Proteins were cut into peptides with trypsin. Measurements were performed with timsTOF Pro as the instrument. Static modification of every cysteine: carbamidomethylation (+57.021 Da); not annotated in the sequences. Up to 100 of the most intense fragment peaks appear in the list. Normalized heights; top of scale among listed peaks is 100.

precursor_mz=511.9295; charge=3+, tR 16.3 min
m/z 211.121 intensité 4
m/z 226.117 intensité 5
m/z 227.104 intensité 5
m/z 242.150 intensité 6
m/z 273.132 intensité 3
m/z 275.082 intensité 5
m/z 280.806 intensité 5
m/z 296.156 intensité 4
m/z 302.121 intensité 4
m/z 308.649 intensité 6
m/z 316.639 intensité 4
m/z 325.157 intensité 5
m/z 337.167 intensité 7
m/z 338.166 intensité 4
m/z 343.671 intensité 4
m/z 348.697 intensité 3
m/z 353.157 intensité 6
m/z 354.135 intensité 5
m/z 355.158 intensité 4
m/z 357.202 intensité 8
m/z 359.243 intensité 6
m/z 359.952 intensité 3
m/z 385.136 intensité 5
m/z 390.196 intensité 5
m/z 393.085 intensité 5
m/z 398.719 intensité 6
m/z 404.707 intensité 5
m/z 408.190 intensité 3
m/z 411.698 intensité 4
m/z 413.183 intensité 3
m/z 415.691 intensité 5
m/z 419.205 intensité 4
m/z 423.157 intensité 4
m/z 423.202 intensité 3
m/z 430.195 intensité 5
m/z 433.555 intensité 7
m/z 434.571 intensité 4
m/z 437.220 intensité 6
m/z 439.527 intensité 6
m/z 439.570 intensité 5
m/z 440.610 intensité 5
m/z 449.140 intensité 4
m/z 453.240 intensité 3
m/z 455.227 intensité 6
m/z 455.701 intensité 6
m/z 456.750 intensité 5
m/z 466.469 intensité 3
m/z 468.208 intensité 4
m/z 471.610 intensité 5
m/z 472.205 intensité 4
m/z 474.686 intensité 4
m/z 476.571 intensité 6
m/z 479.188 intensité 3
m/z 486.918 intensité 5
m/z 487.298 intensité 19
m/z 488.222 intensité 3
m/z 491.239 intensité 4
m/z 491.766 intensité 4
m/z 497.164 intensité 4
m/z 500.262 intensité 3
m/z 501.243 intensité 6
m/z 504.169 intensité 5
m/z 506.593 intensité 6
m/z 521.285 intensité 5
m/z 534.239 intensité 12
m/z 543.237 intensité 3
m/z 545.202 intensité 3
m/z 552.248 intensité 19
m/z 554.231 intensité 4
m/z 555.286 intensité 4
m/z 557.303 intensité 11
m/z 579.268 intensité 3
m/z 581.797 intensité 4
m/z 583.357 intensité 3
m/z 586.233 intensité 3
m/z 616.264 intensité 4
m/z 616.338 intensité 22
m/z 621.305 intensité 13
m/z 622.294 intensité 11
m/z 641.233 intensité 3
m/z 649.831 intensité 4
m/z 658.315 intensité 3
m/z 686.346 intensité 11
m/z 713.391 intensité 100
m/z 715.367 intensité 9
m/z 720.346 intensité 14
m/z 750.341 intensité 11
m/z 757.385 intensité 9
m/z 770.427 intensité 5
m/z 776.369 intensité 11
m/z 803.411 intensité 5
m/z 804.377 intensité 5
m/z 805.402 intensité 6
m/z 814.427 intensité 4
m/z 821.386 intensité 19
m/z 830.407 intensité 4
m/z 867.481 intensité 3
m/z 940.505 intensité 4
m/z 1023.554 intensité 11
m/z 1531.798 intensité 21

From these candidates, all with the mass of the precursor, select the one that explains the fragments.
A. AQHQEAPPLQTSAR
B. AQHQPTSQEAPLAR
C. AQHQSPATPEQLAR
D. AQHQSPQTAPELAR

Answer: C
Match counts for b and y ions: 2 for A, 3 for B, 12 for C and 5 for D.

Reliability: 0.99
Fragment assignments: y3 at 359.24 | y4 at 487.30 | y5 at 616.34 | y6 at 713.39 | y6++ at 357.20 | y7 at 814.43 | y9++ at 491.77 | b3 at 337.17 | b5 at 552.25 | b6++ at 325.16 | b7 at 720.35 | b8 at 821.39 | y7-H2O++ at 398.72 | y8-H2O at 867.48 | b5-H2O at 534.24 | b6-NH3++ at 316.64 | b8-NH3 at 804.38 | b11-H2O++ at 579.27 | internal HQS at 353.16 | internal PEQ at 355.16